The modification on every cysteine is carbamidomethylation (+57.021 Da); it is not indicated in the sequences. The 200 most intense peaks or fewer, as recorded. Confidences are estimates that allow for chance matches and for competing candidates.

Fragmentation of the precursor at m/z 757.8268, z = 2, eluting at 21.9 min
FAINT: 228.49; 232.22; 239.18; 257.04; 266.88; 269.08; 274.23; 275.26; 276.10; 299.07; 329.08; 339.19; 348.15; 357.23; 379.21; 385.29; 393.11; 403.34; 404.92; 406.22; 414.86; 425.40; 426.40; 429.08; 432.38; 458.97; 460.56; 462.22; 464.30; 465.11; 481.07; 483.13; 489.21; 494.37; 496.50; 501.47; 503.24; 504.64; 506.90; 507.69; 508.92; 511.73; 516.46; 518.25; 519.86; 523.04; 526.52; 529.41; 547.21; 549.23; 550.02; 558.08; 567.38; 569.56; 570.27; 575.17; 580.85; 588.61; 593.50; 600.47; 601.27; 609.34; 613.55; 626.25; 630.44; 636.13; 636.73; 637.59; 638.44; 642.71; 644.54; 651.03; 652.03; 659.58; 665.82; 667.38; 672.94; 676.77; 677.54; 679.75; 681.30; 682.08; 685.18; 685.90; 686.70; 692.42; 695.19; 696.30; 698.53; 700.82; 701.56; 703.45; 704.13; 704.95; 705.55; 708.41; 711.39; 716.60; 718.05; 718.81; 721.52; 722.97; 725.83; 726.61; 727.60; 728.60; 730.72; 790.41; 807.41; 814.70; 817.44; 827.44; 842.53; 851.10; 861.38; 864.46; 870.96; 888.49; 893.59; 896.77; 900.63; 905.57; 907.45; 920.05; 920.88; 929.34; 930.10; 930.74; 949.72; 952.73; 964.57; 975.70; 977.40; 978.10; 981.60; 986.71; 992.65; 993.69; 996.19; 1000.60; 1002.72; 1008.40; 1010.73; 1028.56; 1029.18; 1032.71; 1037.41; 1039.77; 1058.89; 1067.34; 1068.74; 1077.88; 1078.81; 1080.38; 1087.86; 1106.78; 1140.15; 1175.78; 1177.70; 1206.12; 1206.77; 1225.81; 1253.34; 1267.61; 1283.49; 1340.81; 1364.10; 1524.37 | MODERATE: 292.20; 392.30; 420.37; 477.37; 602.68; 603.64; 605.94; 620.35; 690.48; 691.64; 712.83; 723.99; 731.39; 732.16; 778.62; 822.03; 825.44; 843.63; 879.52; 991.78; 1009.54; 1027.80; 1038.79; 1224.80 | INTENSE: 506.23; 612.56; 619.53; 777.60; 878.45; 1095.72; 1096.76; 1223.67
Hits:
1. YQQGCTSALNCGR - 99%
Error: -0.8 ppm
Share of listed intensity explained: 45%
Taxon: Gallus gallus
Peak labels: 232.22: y2 | 274.23: b2-H2O | 275.26: b2-NH3 | 292.20: b2 | 392.30: y3 or a3 | 403.34: b3-NH3 | 420.37: b3 | 477.37: b4 | 506.23: y4 | 609.34: a5 | 612.56: y11 2+ | 619.53: y5 | 690.48: y6 | 691.64: y6 isotope | 777.60: y7 | 778.62: y7 isotope | 807.41: b7-H2O | 825.44: b7 | 878.45: y8 | 1009.54: b9 | 1010.73: b9 isotope | 1038.79: y9 | 1039.77: y9 isotope | 1095.72: y10 | 1096.76: y10 isotope | 1206.77: y11-NH3 | 1223.67: y11 | 1224.80: y11 isotope | 1340.81: b12

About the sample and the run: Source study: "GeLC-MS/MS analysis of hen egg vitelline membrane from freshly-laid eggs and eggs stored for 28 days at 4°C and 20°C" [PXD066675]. The specimen is from Gallus gallus. The study asks how the proteome of the hen egg vitelline membrane changes during 28 days of egg storage at 4 °C and at 20 °C. Membranes from freshly laid eggs and from stored eggs were pooled (six pools of four eggs per condition) and analysed by label-free GeLC-MS/MS in technical triplicate. The sample: strain: Lohmann Tradition laying hens; material: egg vitelline membrane; time: 28 days storage; treatment: storage at 20 °C. The digest was prepared with trypsin. Note that the instrument was LTQ Orbitrap Velos. Expect fragment mass errors of up to 0.5 m/z.